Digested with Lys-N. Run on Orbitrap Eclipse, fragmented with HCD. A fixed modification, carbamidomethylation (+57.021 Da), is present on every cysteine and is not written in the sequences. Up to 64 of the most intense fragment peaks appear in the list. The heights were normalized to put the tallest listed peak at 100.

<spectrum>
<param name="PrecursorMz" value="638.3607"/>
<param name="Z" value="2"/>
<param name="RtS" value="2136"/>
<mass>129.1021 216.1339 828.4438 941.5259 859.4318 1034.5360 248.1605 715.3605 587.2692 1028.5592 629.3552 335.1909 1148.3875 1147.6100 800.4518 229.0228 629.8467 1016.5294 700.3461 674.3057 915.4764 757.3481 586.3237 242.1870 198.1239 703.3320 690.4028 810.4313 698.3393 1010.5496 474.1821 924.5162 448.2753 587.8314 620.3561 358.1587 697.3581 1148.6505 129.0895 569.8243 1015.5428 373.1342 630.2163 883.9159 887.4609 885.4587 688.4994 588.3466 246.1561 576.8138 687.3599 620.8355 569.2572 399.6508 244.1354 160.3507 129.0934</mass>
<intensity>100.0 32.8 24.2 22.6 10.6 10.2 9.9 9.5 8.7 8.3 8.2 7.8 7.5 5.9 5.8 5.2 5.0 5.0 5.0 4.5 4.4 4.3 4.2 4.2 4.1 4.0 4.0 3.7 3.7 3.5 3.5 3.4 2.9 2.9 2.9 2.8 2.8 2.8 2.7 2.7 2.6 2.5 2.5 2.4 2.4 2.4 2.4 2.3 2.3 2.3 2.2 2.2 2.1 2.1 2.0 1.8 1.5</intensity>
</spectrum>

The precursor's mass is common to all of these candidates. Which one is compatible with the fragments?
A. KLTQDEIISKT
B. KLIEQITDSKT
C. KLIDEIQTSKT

Choice A, KLTQDEIISKT. Matched ions (b and y): 12 for A, 7 for B and 7 for C.

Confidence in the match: confident, 99%
Labelled peaks: b2 at 242.1870 | y2 at 248.1605 | y3 at 335.1909 | internal DEI at 358.1587 | internal QDE at 373.1342 | y4 at 448.2753 | internal TQDE at 474.1821 | b10-H2O^2 at 569.8243 | b5 at 586.3237 | prec-H2O^2 at 629.3552 | prec-NH3^2 at 629.8467 | y6 at 690.4028 | b6-H2O at 697.3581 | b6-NH3 at 698.3393 | b6 at 715.3605 | a7 at 800.4518 | b7-H2O at 810.4313 | b7 at 828.4438 | y8-H2O at 915.4764 | b8 at 941.5259 | b9-H2O at 1010.5496 | y9-H2O at 1016.5294 | b9 at 1028.5592 | y9 at 1034.5360 | y10 at 1147.6100